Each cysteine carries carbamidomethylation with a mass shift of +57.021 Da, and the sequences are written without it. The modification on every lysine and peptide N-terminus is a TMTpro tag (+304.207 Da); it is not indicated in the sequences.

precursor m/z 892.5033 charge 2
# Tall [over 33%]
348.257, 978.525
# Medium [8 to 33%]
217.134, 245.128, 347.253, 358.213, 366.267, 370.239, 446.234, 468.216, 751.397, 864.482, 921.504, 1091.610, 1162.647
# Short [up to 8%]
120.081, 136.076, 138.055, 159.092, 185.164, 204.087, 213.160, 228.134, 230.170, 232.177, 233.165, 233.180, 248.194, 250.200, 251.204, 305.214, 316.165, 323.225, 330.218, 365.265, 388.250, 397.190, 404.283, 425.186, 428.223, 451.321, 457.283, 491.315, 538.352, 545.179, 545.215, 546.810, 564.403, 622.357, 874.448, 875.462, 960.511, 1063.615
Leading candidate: VSMELGGLAPFIVF
Probability correct: 0.99
Chemical formula: C79[13C]7H135N15[15N]2O21S; Theoretical neutral mass: 1782.9915 Da; Precursor error: +0.3 ppm; Explained intensity: 35%; Backbone bonds with an ion: 9 of 13; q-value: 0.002; Organism: Rattus norvegicus; Termini: one end was not made by the enzyme
Fragment ions: imm. F 120.081 | int LGG 228.134 | whole tag 305.214 | int APF 316.165 | int PFI 358.213 | b1 404.283 | int PFIV 457.283 | b2 491.315 | b3 622.357 | b4 751.397 | b5 864.482 | b6 921.504 | b7-H2O 960.511 | b7 978.525 | a8 1063.615 | b8 1091.610 | b9 1162.647

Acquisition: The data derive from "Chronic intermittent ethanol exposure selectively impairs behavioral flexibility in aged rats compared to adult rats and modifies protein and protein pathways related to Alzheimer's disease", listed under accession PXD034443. Taxonomy: Rattus norvegicus. The sample: material: hippocampus; time: aged (70 weeks old at start); tmt mix: ethanol gavage and water gavage rats; fraction: 5. The proteins underwent trypsin digestion. What were the spectra measured on? Q Exactive HF.